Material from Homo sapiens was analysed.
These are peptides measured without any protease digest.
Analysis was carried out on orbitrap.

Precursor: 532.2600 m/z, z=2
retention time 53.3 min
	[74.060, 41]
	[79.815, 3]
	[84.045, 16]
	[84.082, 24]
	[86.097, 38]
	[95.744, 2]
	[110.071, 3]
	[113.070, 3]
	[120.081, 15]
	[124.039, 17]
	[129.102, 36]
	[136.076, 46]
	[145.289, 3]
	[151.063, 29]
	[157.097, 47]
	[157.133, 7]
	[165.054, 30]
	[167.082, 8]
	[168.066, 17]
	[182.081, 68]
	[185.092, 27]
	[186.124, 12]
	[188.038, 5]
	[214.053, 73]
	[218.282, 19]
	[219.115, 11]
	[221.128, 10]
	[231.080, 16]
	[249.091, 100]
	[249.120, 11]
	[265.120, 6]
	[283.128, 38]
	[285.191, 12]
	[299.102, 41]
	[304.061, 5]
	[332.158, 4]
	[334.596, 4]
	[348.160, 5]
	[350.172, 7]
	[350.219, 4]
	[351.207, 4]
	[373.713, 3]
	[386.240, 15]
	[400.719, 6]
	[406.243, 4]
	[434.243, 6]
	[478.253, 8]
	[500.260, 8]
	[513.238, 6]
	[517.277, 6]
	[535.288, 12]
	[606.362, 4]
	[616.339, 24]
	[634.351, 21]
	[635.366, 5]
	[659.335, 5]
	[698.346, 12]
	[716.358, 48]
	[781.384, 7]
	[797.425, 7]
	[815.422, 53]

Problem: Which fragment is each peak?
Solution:
* 74.060 = a1
* 84.082 = immonium K-17
* 120.081 = immonium F
* 129.102 = int VG-28
* 136.076 = immonium Y
* 157.097 = int VG
* 182.081 = y1
* 185.092 = b2-64
* 186.124 = int GK
* 221.128 = int TF-28
* 231.080 = b2-18
* 249.091 = b2
* 249.120 = int TF
* 265.120 = y2-18
* 283.128 = y2
* 285.191 = int VGK
* 348.160 = b3
* 350.172 = y6-17(2+)
* 386.240 = int VGKT
* 500.260 = parent-64(2+)
* 513.238 = y4-18
* 659.335 = y5
* 698.346 = y6-18
* 716.358 = y6
* 781.384 = b7
* 797.425 = y7-18
* 815.422 = y7

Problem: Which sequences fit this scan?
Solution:
- TM[+15.9949]VGKTFTY (99%)